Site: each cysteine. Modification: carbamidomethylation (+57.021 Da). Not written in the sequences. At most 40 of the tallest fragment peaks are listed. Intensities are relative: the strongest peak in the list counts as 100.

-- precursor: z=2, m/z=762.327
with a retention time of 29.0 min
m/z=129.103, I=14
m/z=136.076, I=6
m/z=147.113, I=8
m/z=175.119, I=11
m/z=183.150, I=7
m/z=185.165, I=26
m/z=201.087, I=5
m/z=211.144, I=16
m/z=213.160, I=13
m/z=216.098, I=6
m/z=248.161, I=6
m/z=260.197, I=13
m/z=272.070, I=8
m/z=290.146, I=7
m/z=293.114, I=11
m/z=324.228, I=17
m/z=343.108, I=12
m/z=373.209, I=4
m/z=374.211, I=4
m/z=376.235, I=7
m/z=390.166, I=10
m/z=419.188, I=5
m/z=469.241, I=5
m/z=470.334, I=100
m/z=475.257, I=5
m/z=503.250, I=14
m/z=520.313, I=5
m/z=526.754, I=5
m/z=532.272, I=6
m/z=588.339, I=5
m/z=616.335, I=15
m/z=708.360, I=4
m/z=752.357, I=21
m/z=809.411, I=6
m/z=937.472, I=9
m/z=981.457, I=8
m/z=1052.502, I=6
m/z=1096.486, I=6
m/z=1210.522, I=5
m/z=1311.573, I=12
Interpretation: (pyro)-QCAEDGKGYLEDR
Posterior probability: 0.99
Matched intensity: 22% | Bonds covered: 9 of 12 | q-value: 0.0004 | Neutral mass: 1522.639 Da | Residues the ladder does not order: Q1-C2, G6-K7, G8-Y9
Peak assignments: 175.119 -> y1, 290.146 -> y2, 419.188 -> y3, 532.272 -> y4, 752.357 -> y6, 937.472 -> y8, 469.241 -> y8 2+, 1052.502 -> y9, 526.754 -> y9 2+, 272.070 -> b2, 343.108 -> b3, 136.076 -> Imm-Y

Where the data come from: Source species: Actinia fragacea. Recorded for this sample: extract: SDT buffer protein extract, trypsin digest. The digestion used trypsin. Fragment spectra were generated by HCD and measured on Q Exactive HF.